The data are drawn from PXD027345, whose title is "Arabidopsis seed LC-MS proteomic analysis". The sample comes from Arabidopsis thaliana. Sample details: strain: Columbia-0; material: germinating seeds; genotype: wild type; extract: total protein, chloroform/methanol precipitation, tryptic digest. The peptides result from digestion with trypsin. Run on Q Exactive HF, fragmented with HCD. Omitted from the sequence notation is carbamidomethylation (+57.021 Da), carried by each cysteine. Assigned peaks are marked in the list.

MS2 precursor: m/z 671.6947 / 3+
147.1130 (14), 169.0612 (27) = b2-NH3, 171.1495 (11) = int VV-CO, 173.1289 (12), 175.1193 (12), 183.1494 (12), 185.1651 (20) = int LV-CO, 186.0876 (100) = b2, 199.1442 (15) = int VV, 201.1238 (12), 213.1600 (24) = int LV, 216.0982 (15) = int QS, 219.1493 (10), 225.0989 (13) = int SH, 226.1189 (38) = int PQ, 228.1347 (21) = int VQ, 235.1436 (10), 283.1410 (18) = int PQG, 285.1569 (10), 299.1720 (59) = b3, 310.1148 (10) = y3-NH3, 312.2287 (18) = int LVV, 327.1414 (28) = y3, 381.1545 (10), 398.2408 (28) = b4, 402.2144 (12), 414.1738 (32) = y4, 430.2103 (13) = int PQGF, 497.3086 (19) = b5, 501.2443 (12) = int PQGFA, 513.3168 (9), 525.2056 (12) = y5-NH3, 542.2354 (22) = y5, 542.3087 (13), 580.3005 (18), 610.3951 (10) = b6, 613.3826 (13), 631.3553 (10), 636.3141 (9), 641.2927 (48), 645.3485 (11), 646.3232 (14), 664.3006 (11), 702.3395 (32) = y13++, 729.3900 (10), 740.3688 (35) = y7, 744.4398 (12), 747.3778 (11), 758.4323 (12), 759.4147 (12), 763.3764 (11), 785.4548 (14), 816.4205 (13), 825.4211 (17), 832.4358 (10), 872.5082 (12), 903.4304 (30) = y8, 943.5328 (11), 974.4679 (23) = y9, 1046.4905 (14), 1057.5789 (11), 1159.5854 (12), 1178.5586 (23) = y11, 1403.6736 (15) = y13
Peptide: GQLVVIPQGFAYVVQSHGN (very high, 99%)
Mass error: +7.1 ppm; Intensity explained: 62%; Bond coverage: 12 of 18; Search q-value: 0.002; Measured neutral mass: 2012.062 Da